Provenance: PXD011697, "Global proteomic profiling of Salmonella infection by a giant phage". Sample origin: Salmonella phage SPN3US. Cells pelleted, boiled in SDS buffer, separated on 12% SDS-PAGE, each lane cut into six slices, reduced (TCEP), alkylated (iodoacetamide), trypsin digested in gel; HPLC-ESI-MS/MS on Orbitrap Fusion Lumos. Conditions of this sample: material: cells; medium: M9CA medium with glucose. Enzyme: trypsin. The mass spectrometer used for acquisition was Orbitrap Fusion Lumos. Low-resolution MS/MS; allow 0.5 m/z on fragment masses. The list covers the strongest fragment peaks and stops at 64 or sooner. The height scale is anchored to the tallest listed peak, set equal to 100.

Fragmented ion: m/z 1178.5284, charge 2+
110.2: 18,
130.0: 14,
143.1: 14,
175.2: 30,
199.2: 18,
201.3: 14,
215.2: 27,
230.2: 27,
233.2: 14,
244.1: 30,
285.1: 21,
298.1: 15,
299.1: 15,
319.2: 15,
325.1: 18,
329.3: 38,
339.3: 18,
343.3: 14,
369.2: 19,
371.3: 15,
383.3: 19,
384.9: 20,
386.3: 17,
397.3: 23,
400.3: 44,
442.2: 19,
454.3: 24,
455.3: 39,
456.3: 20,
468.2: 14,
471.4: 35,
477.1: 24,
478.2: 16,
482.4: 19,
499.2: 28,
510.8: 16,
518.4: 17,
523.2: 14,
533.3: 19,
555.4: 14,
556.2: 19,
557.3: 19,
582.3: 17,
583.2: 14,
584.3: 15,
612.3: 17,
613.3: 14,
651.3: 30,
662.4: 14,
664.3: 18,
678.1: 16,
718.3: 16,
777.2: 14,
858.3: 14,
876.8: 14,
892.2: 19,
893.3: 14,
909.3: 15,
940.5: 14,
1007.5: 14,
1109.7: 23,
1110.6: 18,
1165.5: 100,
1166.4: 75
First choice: GLNDVLTYAEDPC(+57.02)GAEQGFSGR
Conf.: 90%
Modifications: carbamidomethylation on C13
Elemental formula: C99H150N28O37S
Precursor error: -0.6 ppm
Intensity explained: 29%
Precursor neutral mass: 2355.042 Da
Stretches of unproven order: G1-N3, T7-D11, P12-E16, G18-F19, S20-G21
Explained peaks:
| m/z | ion |
|---|---|
| 143.1 | a2 |
| 175.2 | y1 |
| 285.1 | b3 |
| 319.2 | y3 |
| 400.3 | b4 |
| 499.2 | b5 |
| 523.2 | y5 |
| 584.3 | a6 |
| 612.3 | b6 |
| 651.3 | y6 |
| 1165.5 | y11 |
| 1166.4 | y11 iso1 |